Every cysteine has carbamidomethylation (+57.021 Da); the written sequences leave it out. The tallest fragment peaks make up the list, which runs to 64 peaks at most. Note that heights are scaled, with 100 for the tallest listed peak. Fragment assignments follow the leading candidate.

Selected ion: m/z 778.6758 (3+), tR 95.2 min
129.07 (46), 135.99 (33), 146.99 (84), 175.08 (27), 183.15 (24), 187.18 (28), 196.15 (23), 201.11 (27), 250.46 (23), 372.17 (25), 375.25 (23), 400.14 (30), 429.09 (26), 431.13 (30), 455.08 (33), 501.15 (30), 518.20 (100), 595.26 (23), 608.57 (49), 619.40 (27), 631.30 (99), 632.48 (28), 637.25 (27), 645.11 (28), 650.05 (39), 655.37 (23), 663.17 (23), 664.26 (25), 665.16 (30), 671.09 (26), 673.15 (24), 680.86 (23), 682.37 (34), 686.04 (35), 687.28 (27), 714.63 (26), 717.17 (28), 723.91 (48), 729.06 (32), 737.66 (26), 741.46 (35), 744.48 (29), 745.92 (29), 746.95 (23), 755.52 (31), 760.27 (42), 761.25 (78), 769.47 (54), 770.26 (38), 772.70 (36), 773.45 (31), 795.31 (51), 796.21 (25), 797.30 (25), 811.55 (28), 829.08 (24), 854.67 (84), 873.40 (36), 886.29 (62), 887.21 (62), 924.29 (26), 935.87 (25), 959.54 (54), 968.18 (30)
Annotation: 135.99 = imm(Y), 175.08 = y1, 400.14 = b4, 431.13 = y4, 455.08 = y12(3+), 501.15 = y5-17, 518.20 = y5, 608.57 = y11(2+), 631.30 = y6, 632.48 = y6+i, 744.48 = y7, 755.52 = y13(2+), 772.70 = precursor-18(3+), 829.08 = y14(2+), 873.40 = y8, 886.29 = y15(2+), 968.18 = y16(2+)
Matches:
- (-17.03)-QSNSYDM(+15.99)FM(+15.99)RGEEILSGAQR 0.99
Mods: cyclisation to pyroglutamate on the N-terminus, oxidation on M7 and oxidation on M9 | Chemical formula: C96H148N28O36S2 | Explained intensity: 30% | Cleavages seen: 12 of 19 | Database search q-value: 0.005 | Species: Mus musculus | Measured neutral mass: 2333.006 Da

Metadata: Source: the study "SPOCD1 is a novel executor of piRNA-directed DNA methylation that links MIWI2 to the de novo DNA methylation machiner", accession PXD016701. Source species: Mus musculus. Experimental condition: material: foetal testis; time: embryonic day 16.5; genotype: wild type; treatment: benzonase; extract: anti-HA immunoprecipitation. Digestion protease: trypsin. Peptides were fragmented with HCD and the spectra were recorded on Orbitrap Fusion Lumos. The fragment scans are low resolution (about ±0.5 m/z).